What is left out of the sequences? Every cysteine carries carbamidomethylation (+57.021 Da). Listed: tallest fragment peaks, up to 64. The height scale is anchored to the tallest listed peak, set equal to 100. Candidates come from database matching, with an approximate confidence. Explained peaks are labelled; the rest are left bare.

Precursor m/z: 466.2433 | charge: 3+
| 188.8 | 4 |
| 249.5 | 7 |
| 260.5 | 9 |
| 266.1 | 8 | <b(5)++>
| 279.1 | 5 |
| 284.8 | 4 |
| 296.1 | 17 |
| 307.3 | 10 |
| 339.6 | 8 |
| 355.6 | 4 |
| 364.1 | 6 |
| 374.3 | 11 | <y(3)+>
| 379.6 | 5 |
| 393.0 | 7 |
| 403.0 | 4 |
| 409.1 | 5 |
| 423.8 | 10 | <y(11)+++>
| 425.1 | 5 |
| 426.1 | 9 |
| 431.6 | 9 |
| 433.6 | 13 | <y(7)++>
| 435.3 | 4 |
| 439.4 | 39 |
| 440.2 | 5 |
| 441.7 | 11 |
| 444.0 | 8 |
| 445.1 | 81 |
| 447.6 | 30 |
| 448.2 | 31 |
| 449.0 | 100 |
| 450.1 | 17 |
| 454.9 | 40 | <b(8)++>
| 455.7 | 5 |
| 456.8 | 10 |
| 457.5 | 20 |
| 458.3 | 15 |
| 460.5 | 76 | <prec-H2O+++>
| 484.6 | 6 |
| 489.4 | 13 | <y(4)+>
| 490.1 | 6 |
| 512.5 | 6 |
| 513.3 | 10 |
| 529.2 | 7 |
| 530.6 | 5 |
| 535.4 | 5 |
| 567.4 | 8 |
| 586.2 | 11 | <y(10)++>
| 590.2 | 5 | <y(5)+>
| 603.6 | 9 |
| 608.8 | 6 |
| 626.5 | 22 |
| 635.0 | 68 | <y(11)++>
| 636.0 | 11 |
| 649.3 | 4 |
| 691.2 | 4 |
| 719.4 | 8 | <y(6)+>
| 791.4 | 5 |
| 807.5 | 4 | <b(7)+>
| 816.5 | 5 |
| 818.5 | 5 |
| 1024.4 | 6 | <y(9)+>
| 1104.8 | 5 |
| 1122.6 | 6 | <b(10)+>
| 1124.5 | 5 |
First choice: KPFGTM[+15.9949]ETDVKK
Confidence: 0.99
Other candidates: none in contention
Monoisotopic mass: 1395.7068 Da; Mass error: +0.9 ppm; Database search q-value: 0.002; Species: Ceratopteris richardii; Observed mass: 1395.708 Da

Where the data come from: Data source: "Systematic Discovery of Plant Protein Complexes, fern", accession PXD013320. The sample comes from Ceratopteris richardii. Protease: trypsin. Instrument | Orbitrap Fusion. Low-resolution MS/MS; allow 0.5 m/z on fragment masses.